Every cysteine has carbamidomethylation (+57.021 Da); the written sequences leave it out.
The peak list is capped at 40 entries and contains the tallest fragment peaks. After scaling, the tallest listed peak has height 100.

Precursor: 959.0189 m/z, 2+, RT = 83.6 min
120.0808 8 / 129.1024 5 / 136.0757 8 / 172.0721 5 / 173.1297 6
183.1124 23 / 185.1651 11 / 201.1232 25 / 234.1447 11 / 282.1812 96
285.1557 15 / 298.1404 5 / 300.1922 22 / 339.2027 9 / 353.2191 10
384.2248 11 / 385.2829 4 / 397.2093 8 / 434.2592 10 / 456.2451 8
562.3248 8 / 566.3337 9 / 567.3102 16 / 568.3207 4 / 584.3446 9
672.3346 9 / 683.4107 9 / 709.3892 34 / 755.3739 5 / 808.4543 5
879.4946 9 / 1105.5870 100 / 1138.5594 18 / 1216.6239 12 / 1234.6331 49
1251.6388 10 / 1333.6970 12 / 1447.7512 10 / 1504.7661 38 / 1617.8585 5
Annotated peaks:
234.1447 → y2 +SK
434.2592 → y4 +TV
562.3248 → y5 +Q
709.3892 → y6 +F
808.4543 → y7 +V
879.4946 → y8 +A
1105.5870 → y10 +PE
1234.6331 → y11 +E
1333.6970 → y12 +V
1447.7512 → y13 +N
1504.7661 → y14 +G
1617.8585 → y15 +I
201.1232 → b2 +VT
300.1922 → b3 +V
584.3446 → b6 +IGN
683.4107 → b7 +V
129.1024 → y1-H2O
1216.6239 → y11-H2O
183.1124 → b2-H2O
282.1812 → b3-H2O
566.3337 → b6-H2O
567.3102 → b6-NH3
173.1297 → a2
172.0721 → int GN
285.1557 → int IGN
298.1404 → int PEA
384.2248 → int VIGN
397.2093 → int PEAV
672.3346 → int PEAVFQ
120.0808 → imm(F)
Best match: VTVIGNVEPEAVFQTVSK
Reliability: 99%
Matched intensity: 87%
Cleavages seen: 13 of 17
Protein: HMA domain-containing protein (LOC101247578, A0A3Q7IQV1)
Organism: Solanum lycopersicum
Observed mass: 1916.023 Da

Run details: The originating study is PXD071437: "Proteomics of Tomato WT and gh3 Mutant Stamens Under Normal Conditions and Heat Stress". Organism(s): Solanum lycopersicum. Experimental condition: strain: Micro-Tom; material: stamens from 10 mm floral buds. The protease here was trypsin. For these measurements the instrument was Q Exactive.